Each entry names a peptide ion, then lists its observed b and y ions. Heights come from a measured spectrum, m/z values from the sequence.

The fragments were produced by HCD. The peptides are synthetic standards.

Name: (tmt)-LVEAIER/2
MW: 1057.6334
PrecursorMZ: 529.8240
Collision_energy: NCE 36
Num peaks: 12
175.12 100 y1
304.16 5 y2
343.25 33 b1
417.25 3 y3
442.32 20 b2
488.28 36 y4
571.37 52 b3
617.33 13 y5
642.40 95 b4
716.39 32 y6
755.49 42 b5
884.53 30 b6

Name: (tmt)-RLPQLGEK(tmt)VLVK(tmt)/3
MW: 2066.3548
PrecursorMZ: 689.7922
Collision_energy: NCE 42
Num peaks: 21
344.25 49 y4^2
362.74 4 b4^2
376.28 100 y1
386.27 62 b1
475.34 29 y2
499.36 12 b2
522.88 13 y5^2
587.40 5 y6^2
588.43 29 y3
615.91 11 y7^2
672.45 10 y8^2
687.50 16 y4
690.94 29 b8^2
740.47 18 b9^2
785.01 27 y10^2
797.02 19 b10^2
837.55 4 b5
841.55 14 y11^2
846.55 12 b11^2
1023.61 15 b7
1230.82 4 y7

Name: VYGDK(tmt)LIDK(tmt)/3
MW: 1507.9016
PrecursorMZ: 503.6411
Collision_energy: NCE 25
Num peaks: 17
263.14 12 b2
302.70 1 y3^2
320.16 2 b3
376.28 23 y1
396.73 6 b5^2
435.19 2 b4
453.27 17 b6^2
491.30 85 y2
509.81 8 b7^2
537.87 11 y5^2
595.38 9 y6^2
604.39 39 y3
623.89 100 y7^2
705.42 20 y8^2
717.47 10 y4
792.45 3 b5
905.53 5 b6

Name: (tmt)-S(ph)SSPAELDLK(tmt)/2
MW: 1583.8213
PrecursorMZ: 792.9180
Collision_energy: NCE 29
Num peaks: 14
376.28 59 y1
397.17 25 b1
484.20 6 b2
489.36 100 y2
571.23 13 b3
604.39 19 y3
717.47 23 y4
739.32 6 b5
846.51 9 y5
868.37 13 b6
1014.60 53 y7
1096.48 23 b8
1101.64 11 y8
1188.67 23 y9

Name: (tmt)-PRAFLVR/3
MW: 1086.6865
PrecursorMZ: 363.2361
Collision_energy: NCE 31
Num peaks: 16
175.12 100 y1
194.14 4 y3^2
242.17 33 b2^2
267.67 4 y4^2
274.19 38 y2
277.68 6 b3^2
351.22 36 b4^2
381.24 2 y6^2
387.27 65 y3
407.76 56 b5^2
457.29 33 b6^2
483.32 1 b2
534.34 41 y4
605.38 35 y5
701.43 7 b4
814.51 14 b5

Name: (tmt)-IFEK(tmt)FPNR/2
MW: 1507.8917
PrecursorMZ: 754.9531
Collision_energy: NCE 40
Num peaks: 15
175.12 75 y1
343.25 100 b1
386.21 46 y3
445.77 19 y5^2
488.82 28 b4^2
490.32 30 b2
533.28 27 y4
562.35 33 b5^2
583.83 7 y7^2
619.37 47 b3
667.90 22 b7^2
890.54 48 y5
976.62 20 b4
1019.58 19 y6
1166.65 70 y7

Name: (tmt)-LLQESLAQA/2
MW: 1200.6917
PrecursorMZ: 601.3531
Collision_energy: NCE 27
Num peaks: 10
218.11 100 y2
289.15 37 y3
343.25 54 b1
402.23 4 y4
456.34 23 b2
584.40 19 b3
713.44 23 b4
800.47 63 b5
913.56 69 b6
984.59 87 b7

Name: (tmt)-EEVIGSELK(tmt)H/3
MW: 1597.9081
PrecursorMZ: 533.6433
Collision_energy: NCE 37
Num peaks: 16
156.08 65 y1
257.17 12 y2^2
313.71 8 y3^2
359.21 10 b1
488.26 48 b2
513.33 38 y2
587.32 100 b3
626.42 18 y3
700.41 30 b4
722.43 35 b9^2
755.46 8 y4
757.43 25 b5
842.49 8 y5
844.46 15 b6
899.51 20 y6
973.50 30 b7

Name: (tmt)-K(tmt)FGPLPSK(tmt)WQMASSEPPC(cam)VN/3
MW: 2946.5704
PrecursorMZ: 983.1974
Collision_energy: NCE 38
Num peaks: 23
133.06 14 y1
232.13 3 y2
294.22 6 b1^2
367.75 3 b2^2
392.16 4 y3
396.26 12 b3^2
444.79 6 b4^2
489.21 27 y4
501.33 22 b5^2
586.27 100 y5
593.37 3 b7^2
734.50 16 b2
772.00 24 b8^2
791.52 12 b3
802.34 6 y7
865.04 16 b9^2
929.07 54 b10^2
994.59 26 b11^2
1001.65 23 b5
1030.11 22 b12^2
1073.63 27 b13^2
1117.14 17 b14^2
1181.66 34 b15^2

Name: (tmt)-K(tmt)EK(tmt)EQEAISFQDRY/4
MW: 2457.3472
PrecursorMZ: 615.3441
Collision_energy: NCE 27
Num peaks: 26
182.08 9 y1
294.22 5 b1^2
338.18 45 y2
358.74 10 b2^2
401.60 39 b4^3
444.28 18 b5^3
453.21 7 y3
487.30 54 b6^3
510.97 86 b7^3
548.67 100 b8^3
577.68 48 b9^3
581.27 19 y4
601.89 7 b4^2
626.70 9 b10^3
665.92 4 b5^2
669.39 12 b11^3
707.73 66 b12^3
728.34 14 y5
730.44 6 b6^2
765.96 19 b7^2
815.37 48 y6
822.50 10 b8^2
866.02 7 b9^2
928.45 14 y7
999.49 11 y8
1256.59 4 y10

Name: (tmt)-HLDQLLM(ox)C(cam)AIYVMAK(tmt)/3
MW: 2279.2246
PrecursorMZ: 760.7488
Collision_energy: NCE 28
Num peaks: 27
289.68 1 y3^2
362.20 16 b4^2
367.23 3 b1
376.28 44 y1
418.75 28 b5^2
447.31 67 y2
475.29 20 b6^2
480.31 3 b2
548.80 55 b7^2
578.35 100 y3
595.34 8 b3
628.82 44 b8^2
664.34 85 b9^2
666.34 2 y9^2
677.42 69 y4
720.88 49 b10^2
723.40 14 b4
802.41 18 b11^2
836.48 29 b5
840.49 98 y5
949.57 39 b6
953.57 28 y6
1024.61 7 y7
1096.60 14 b7
1184.64 7 y8
1327.67 8 b9
1440.75 6 b10

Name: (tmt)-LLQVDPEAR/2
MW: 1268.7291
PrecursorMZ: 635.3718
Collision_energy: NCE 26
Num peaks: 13
175.12 5 y1
246.16 22 y2
343.25 7 b1
456.34 5 b2
472.25 99 y4
584.40 4 b3
683.47 3 b4
686.35 1 y6
798.49 100 b5
814.41 2 y7
927.49 5 y8
1024.59 14 b7
1095.62 2 b8